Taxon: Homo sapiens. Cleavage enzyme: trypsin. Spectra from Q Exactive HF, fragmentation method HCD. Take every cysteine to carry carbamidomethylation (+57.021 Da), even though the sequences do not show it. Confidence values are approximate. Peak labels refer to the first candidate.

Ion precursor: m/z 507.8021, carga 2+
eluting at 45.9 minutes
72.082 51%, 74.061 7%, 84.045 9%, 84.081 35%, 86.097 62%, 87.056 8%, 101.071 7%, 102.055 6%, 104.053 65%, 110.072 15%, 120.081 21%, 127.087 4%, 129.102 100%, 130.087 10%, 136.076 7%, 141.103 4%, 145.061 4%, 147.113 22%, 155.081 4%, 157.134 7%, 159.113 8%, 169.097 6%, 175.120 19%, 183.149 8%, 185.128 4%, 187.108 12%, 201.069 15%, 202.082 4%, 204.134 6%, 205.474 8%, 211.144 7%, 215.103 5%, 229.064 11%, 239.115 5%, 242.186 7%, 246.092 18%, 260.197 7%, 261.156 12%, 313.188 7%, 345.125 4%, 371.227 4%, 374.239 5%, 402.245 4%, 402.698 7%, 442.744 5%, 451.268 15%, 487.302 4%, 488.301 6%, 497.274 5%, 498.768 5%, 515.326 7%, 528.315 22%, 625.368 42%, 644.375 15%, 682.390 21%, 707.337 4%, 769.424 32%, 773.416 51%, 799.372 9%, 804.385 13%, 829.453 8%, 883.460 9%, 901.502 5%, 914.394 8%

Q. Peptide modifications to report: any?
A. Negative.

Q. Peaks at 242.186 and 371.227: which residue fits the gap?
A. The two peaks differ by 129.041; this matches glutamate (E), residue mass 129.043.

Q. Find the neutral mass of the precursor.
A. 1013.590 Da = 2 × (m/z − 1.00728).

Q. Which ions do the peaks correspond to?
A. 175.120 y1; 402.245 y3; 515.326 y4; 644.375 y5; 773.416 y6; 901.502 y7; 242.186 b2; 371.227 b3; 442.744 y7-NH3 2+; 84.045 imm. E-H2O; 84.081 imm. K-NH3; 86.097 imm. L/I; 87.056 imm. N; 102.055 imm. E

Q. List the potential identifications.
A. {"LKEEILNR": "99%"}

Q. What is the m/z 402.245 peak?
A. What appears at m/z 402.245 is y3, namely the last 3 residues (LNR), charge 1+.

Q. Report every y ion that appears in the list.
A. y1, y3, y4, y5, y6 and y7.